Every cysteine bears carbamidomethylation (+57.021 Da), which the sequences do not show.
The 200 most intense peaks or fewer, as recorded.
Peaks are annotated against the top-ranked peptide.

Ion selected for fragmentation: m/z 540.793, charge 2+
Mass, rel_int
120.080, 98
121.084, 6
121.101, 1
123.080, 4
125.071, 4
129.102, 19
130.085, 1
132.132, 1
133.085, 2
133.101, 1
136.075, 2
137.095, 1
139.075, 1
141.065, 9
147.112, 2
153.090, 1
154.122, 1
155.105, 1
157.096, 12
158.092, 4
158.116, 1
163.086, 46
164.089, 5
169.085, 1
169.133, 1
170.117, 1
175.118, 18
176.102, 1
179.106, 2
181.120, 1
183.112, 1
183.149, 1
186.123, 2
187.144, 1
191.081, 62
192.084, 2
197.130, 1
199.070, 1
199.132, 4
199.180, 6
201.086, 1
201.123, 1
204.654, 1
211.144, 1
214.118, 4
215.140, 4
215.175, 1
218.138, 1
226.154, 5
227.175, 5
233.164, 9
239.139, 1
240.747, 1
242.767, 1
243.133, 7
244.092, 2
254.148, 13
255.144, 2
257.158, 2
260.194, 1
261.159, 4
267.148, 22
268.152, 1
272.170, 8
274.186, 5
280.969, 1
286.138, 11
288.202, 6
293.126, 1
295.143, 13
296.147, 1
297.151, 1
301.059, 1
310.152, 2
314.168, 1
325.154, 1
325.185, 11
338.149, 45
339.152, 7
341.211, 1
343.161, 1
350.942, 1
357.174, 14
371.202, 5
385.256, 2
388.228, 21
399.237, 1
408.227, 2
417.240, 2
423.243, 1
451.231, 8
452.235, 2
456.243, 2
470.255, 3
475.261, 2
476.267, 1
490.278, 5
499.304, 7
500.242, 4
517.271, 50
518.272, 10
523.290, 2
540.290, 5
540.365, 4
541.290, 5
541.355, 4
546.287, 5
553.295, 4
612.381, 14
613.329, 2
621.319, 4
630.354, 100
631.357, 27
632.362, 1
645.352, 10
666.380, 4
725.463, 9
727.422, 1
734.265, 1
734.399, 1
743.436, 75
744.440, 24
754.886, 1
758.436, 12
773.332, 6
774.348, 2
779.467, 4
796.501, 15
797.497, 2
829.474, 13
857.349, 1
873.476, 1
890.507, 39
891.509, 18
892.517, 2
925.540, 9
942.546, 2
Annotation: immonium F 120.08, immonium F M+1 121.08, y1-17 158.09, a1 163.09, a1 M+1 164.09, y1 175.12, internal-NV-28 186.12, b1 191.08, b1 M+1 192.08, internal-LL-28 199.18, internal-NV 214.12, internal-LE-28 215.14, internal-LL 227.18, internal-FL-28 233.16, internal-LE 243.13, internal-EN 244.09, y2-17 257.16, internal-FL 261.16, y2 274.19, a2 310.15, b2 338.15, b2 M+1 339.15, internal-ENV 343.16, internal-LEN 357.17, y3-17 371.20, y3 388.23, b3 451.23, b3 M+1 452.24, internal-LENV 456.24, y4-17 500.24, y4 517.27, y4 M+1 518.27, y5-17 613.33, y5 630.35, y5 M+1 631.36, y5 M+2 632.36, y6 743.44, y6 M+1 744.44, y7-17 873.48, y7 890.51, y7 M+1 891.51, y7 M+2 892.52
Peptide: (carb)-FFLLENVR
Estimated confidence: 99%
Formula: C51H77N13O13 | Matched intensity: 68% | Bond coverage: 7 of 7 | Protein: DNA (cytosine-5)-methyltransferase 1 (DNMT1, P26358) | Species: Homo sapiens | Observed mass: 1079.571 Da | Order not shown by the fragments: none

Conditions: Species: Homo sapiens. Sample details: run type: fraction series; strain: HEK293; material: cells; dose: 1 mg peptide; fraction: 01. Protein cleavage by trypsin. Note that fragmentation was by HCD.